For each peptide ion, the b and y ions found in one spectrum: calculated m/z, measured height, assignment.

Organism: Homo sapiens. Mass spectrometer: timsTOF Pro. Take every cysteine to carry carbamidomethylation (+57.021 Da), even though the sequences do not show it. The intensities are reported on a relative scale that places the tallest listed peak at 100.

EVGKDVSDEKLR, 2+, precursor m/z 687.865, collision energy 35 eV
229.118 → 36 <b2>
286.140 → 58 <b3>
414.235 → 16 <b4>
416.298 → 13 <y3>
529.262 → 77 <b5>
545.341 → 31 <y4>
628.330 → 14 <b6>
660.367 → 63 <y5>
715.362 → 29 <b7>
747.400 → 100 <y6>
830.389 → 45 <b8>
846.468 → 60 <y7>
959.432 → 13 <b9>
961.495 → 25 <y8>
1087.527 → 6 <b10>
1089.590 → 13 <y9>
1146.611 → 24 <y10>
1200.611 → 21 <b11>

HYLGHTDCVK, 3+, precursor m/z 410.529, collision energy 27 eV
246.181 → 51 <y2>
301.130 → 24 <b2>
304.651 → 46 <b5^2>
380.176 → 85 <y6^2>
406.212 → 100 <y3>
408.687 → 79 <y7^2>
412.688 → 44 <b7^2>
414.214 → 65 <b3>
465.229 → 67 <y8^2>
471.235 → 88 <b4>
492.703 → 48 <b8^2>
521.239 → 41 <y4>
608.294 → 34 <b5>
622.286 → 43 <y5>
759.345 → 27 <y6>
816.367 → 25 <y7>
824.369 → 89 <b7>

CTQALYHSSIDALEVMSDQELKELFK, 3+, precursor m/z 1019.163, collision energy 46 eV
262.086 → 14 <b2>
390.144 → 46 <b3>
407.265 → 30 <y3>
461.181 → 26 <b4>
574.265 → 32 <b5>
575.311 → 30 <y9^2>
581.271 → 39 <b10^2>
618.827 → 10 <y10^2>
638.785 → 100 <b11^2>
664.403 → 9 <y5>
674.304 → 61 <b12^2>
684.347 → 43 <y11^2>
730.846 → 43 <b13^2>
737.329 → 16 <b6>
777.487 → 35 <y6>
795.367 → 24 <b14^2>
844.901 → 28 <b15^2>
906.529 → 23 <y7>
961.420 → 39 <b8>
1048.035 → 63 <y18^2>
1091.551 → 37 <y19^2>
1149.615 → 15 <y9>
1160.080 → 26 <y20^2>
1236.647 → 26 <y10>
1241.612 → 20 <y21^2>
1276.563 → 14 <b11>
1298.154 → 28 <y22^2>
1325.112 → 18 <b23^2>
1333.673 → 17 <y23^2>
1347.600 → 14 <b12>
1397.702 → 7 <y24^2>

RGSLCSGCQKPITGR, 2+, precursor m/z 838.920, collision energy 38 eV
333.188 → 100 <y3>
446.272 → 87 <y4>
543.325 → 17 <y5>
718.330 → 70 <b7>
1006.419 → 47 <b9>
1263.593 → 57 <y11>
1520.731 → 18 <y14>